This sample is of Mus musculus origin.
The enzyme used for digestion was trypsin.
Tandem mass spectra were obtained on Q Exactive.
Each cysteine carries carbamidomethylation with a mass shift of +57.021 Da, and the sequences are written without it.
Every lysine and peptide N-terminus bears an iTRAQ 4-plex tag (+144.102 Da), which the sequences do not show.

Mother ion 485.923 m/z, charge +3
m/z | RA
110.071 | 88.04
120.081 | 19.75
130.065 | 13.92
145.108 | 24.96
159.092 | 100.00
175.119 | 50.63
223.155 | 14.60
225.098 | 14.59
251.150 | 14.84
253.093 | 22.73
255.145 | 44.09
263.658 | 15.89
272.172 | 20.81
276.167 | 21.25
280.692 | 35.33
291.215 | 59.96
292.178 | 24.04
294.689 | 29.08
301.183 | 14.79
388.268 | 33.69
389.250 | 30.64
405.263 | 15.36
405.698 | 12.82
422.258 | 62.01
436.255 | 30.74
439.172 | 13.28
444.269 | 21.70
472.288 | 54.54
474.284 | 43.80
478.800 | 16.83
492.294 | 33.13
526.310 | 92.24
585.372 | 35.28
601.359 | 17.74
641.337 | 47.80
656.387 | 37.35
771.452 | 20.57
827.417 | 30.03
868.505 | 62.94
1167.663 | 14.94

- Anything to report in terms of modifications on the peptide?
  No, nothing to report.

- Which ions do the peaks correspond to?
  175.119 y1
276.167 y2
389.250 y3
526.310 y4
263.658 y4++
641.337 y5
827.417 y6
292.178 b1
405.263 b2
492.294 b3
255.145 y4-NH3++
405.698 y6-NH3++
474.284 b3-H2O
223.155 internal HI-CO
225.098 internal SH
251.150 internal HI
253.093 internal DH
439.172 internal HWD
110.071 immonium H
120.081 immonium F
159.092 immonium W
145.108 whole tag

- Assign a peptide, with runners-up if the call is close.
    FLSHWDHITR (99%)